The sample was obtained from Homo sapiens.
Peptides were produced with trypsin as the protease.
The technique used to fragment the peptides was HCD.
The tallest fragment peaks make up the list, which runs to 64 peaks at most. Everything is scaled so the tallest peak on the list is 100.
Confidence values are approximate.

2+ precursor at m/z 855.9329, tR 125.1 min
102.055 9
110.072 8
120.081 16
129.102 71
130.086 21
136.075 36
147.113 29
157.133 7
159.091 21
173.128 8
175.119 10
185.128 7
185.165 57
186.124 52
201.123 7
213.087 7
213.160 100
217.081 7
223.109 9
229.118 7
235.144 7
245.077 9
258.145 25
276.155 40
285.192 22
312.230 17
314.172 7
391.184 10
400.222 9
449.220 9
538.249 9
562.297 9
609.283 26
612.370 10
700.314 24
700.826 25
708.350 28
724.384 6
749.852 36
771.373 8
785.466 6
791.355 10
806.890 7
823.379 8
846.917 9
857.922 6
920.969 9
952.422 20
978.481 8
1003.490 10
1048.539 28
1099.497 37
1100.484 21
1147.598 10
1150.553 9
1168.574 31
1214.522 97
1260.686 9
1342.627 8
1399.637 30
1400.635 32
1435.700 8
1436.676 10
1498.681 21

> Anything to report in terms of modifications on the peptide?
Yes. To be listed: deamidation on N6.

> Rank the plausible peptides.
VLVGKN(deam)FEDVAFDEK
Reliability: secure, 99%
Next best: none close

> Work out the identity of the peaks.
102.055 (imm(E)), 120.081 (imm(F)), 129.102 (y1-H2O), 130.086 (y1-NH3), 147.113 (y1), 185.165 (a2), 186.124 (internal-GK), 213.160 (b2), 217.081 (internal-ED-CO), 245.077 (internal-ED), 258.145 (y2-H2O), 276.155 (y2), 285.192 (internal-VGK), 312.230 (b3), 391.184 (y3), 538.249 (y4), 609.283 (y5), 612.370 (b6), 700.314 (y12(2+)), 708.350 (y6), 749.852 (y13(2+)), 823.379 (y7), 846.917 (parent-H2O(2+)), 952.422 (y8), 1003.490 (b9), 1099.497 (y9), 1214.522 (y10), 1342.627 (y11), 1399.637 (y12), 1400.635 (y12 isotope), 1435.700 (b13), 1498.681 (y13)

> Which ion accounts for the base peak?
The ion b2 accounts for m/z 213.160: the first 2 residues (VL), charge 1+.